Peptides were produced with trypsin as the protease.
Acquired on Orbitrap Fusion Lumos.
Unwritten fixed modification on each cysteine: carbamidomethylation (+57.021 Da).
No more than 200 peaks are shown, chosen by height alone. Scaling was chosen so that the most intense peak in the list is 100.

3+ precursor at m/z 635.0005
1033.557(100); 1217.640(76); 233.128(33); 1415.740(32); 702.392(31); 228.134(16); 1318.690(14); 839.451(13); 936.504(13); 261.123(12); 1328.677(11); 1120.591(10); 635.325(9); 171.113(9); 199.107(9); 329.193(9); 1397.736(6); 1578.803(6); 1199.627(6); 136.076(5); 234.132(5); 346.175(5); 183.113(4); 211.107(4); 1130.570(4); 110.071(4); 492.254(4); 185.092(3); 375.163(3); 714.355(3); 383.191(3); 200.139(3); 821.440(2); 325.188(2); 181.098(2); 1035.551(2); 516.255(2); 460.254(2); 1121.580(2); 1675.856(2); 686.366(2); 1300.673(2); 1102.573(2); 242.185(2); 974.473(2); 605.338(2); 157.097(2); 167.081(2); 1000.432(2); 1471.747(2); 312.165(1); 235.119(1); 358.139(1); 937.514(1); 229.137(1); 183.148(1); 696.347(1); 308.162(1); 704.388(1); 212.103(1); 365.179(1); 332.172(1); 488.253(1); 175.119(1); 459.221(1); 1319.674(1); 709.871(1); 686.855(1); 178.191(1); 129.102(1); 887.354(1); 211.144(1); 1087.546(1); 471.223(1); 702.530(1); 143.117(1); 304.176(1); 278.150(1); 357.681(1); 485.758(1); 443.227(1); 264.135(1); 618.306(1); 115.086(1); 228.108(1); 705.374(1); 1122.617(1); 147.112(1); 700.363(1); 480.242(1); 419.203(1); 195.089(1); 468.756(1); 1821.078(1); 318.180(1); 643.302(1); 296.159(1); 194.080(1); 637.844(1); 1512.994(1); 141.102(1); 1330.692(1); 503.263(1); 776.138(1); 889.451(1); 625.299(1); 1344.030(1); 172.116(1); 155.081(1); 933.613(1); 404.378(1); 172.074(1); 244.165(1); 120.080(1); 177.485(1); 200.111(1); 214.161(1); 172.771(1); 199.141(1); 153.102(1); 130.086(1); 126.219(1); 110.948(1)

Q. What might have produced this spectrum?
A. LNPYPTPSPPHPLYPGR (firm, 99%)

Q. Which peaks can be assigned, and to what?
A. immonium H at 110.07 | immonium Y at 136.08 | int PG at 155.08 | int PS-CO at 157.10 | int PS-H2O at 167.08 | int PT-CO at 171.11 | int PT-CO isotope at 172.12 | y1 at 175.12 | int PT-H2O at 181.10 | int PL-CO at 183.15 | int PS at 185.09 | int PT at 199.11 | int PT isotope at 200.11 | a2 at 200.14 | b2-NH3 at 211.11 | int PL at 211.14 | int NP at 212.10 | b2 at 228.13 | b2 isotope at 229.14 | int PY-CO at 233.13 | int PY-CO isotope at 234.13 | int PH at 235.12 | int PY at 261.12 | int PTP-H2O at 278.15 | int PTP at 296.16 | b3-NH3 at 308.16 | y3-NH3 at 312.17 | b3 at 325.19 | y3 at 329.19 | int PPH at 332.17 | int NPY at 375.16 | int PTPS at 383.19 | int SPPH at 419.20 | int PYPT at 459.22 | a4 at 460.25 | y8(2+) at 468.76 | b4-NH3 at 471.22 | int PTPSP at 480.24 | b4 at 488.25 | y4 at 492.25 | int PSPPH at 516.26 | y5 at 605.34 | y6 at 702.39 | int PPHPLY at 705.37 | y7 at 839.45 | y8 at 936.50 | y8 isotope at 937.51 | y9 at 1033.56 | y10-H2O at 1102.57 | y10 at 1120.59 | y11-H2O at 1199.63 | y11 at 1217.64 | y12-H2O at 1300.67 | y12 at 1318.69 | y13-H2O at 1397.74 | y13 at 1415.74 | y14 at 1578.80 | y15 at 1675.86

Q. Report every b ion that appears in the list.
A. b2, b3 and b4.